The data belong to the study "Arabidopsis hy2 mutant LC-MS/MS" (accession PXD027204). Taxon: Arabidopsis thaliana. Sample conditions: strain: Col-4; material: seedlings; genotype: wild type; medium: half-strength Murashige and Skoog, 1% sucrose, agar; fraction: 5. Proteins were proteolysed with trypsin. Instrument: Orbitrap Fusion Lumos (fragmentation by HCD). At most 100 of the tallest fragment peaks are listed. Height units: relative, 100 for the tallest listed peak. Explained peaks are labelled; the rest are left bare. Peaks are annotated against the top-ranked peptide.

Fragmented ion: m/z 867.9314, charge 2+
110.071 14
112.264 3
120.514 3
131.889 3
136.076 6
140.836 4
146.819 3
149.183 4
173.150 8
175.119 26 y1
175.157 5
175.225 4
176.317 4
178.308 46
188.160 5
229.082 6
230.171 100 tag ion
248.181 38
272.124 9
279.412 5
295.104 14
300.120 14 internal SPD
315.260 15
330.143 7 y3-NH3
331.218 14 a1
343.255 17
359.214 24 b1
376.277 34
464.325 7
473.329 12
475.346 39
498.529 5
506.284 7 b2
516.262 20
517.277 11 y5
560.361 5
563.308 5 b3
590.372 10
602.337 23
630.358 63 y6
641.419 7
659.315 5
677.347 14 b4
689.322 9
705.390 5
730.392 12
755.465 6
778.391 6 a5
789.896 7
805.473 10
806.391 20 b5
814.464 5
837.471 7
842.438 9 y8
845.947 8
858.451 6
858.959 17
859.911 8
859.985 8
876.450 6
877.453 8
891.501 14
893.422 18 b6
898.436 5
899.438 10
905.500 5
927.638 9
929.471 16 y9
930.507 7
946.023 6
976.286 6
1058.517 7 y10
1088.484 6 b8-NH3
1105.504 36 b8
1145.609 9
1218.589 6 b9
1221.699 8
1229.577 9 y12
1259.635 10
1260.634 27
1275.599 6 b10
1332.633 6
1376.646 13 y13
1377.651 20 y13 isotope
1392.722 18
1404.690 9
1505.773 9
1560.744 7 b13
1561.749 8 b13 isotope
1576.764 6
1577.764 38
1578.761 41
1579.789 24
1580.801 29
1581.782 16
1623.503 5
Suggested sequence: (tmt)-EFGNESPDLGLGDR (very strong)
Error: +3.4 ppm